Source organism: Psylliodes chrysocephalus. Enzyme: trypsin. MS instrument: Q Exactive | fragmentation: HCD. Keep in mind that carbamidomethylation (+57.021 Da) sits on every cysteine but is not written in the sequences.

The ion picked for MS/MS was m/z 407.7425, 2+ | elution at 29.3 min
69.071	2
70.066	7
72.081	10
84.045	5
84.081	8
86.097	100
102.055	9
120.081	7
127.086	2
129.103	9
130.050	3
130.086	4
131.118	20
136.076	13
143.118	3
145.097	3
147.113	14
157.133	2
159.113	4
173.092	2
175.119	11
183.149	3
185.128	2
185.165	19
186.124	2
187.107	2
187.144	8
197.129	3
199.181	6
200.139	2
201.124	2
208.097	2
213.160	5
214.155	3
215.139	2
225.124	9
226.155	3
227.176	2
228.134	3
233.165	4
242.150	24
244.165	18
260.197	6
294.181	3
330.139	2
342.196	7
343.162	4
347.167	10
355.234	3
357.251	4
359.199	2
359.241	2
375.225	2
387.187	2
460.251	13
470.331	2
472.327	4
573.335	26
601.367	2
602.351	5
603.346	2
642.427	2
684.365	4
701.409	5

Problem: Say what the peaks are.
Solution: 175.119 y1 +R, 347.167 y3 +GD, 460.251 y4 +L, 573.335 y5 +L, 242.150 b2 +LQ, 355.234 b3 +L, 330.139 y3-NH3, 684.365 y6-NH3, 342.196 y6-H2O++, 225.124 b2-NH3, 214.155 a2, 199.181 int LL-CO, 227.176 int LL, 84.045 immonium Q-NH3, 86.097 immonium L/I

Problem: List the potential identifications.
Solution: LQLLGDR
Confidence: 0.85

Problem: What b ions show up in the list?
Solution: b2 and b3.

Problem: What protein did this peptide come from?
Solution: Collagen IV NC1 domain-containing protein (PSYICH_LOCUS9527, A0A9P0D3D8), residues 706 to 712.

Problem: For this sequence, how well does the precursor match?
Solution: Error in ppm: -0.5 (calculated m/z 407.7427).